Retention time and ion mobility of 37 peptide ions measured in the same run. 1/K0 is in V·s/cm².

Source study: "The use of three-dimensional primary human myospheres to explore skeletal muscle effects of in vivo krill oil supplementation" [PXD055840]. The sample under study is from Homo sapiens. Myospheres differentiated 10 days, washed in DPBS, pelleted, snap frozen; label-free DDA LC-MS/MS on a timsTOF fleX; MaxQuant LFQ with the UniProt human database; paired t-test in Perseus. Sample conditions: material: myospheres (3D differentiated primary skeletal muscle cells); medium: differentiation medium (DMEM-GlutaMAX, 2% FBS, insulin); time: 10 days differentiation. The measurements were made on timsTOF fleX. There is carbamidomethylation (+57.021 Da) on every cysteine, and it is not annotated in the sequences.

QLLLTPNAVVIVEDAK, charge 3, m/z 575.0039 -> 1/K0 0.862, RT 37.1 min
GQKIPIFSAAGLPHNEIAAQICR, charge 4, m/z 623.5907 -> 1/K0 0.909, RT 30.9 min
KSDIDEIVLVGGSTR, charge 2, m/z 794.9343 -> 1/K0 1.022, RT 26.0 min
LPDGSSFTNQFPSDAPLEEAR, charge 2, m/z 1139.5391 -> 1/K0 1.218, RT 32.0 min
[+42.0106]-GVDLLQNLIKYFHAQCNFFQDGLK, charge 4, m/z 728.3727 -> 1/K0 0.914, RT 35.8 min
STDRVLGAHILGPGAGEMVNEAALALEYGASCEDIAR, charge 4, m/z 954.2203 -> 1/K0 0.976, RT 39.9 min
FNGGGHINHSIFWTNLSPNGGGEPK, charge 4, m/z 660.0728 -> 1/K0 0.897, RT 26.7 min
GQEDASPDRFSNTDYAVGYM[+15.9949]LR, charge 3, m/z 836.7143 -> 1/K0 0.933, RT 25.4 min
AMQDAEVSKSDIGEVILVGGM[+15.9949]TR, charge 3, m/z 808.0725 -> 1/K0 1.042, RT 30.3 min
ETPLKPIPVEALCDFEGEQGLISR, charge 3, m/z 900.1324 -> 1/K0 0.965, RT 37.4 min
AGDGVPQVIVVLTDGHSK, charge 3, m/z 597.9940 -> 1/K0 0.884, RT 33.6 min
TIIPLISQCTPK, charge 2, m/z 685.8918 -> 1/K0 0.962, RT 31.1 min
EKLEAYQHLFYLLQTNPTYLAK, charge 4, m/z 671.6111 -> 1/K0 0.925, RT 37.7 min
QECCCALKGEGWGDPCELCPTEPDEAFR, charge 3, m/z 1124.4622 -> 1/K0 1.050, RT 30.1 min
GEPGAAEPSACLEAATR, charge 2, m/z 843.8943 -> 1/K0 1.015, RT 19.6 min
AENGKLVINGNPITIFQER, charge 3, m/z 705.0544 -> 1/K0 0.861, RT 33.0 min
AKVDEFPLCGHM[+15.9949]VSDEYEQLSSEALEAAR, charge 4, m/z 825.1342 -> 1/K0 0.925, RT 33.5 min
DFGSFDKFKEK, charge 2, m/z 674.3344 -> 1/K0 0.963, RT 20.2 min
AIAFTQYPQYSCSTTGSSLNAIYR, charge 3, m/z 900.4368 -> 1/K0 1.103, RT 32.6 min
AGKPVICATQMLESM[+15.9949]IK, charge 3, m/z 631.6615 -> 1/K0 0.884, RT 30.2 min
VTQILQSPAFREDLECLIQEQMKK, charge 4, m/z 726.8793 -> 1/K0 0.924, RT 38.4 min
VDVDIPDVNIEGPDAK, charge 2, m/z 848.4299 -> 1/K0 1.041, RT 31.3 min
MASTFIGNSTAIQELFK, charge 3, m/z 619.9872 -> 1/K0 0.867, RT 40.0 min
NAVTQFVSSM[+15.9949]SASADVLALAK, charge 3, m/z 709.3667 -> 1/K0 0.970, RT 37.0 min
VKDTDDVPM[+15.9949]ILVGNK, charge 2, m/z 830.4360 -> 1/K0 1.061, RT 23.1 min
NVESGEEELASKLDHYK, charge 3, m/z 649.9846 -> 1/K0 0.884, RT 24.1 min
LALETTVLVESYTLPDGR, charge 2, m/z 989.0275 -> 1/K0 1.147, RT 37.7 min
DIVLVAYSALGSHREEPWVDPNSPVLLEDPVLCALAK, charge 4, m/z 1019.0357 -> 1/K0 1.160, RT 42.0 min
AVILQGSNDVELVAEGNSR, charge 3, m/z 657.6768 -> 1/K0 0.916, RT 28.9 min
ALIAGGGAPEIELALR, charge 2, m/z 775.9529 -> 1/K0 1.100, RT 35.1 min
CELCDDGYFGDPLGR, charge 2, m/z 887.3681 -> 1/K0 1.043, RT 31.3 min
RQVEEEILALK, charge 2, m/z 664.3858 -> 1/K0 0.952, RT 24.2 min
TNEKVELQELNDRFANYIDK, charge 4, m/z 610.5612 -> 1/K0 0.868, RT 31.0 min
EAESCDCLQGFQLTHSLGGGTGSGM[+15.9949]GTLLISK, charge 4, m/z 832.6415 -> 1/K0 1.043, RT 32.8 min
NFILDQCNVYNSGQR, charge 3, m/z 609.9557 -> 1/K0 0.864, RT 27.3 min
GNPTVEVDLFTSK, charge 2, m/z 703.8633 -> 1/K0 0.951, RT 30.4 min
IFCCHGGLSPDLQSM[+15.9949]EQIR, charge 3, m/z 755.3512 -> 1/K0 0.884, RT 23.4 min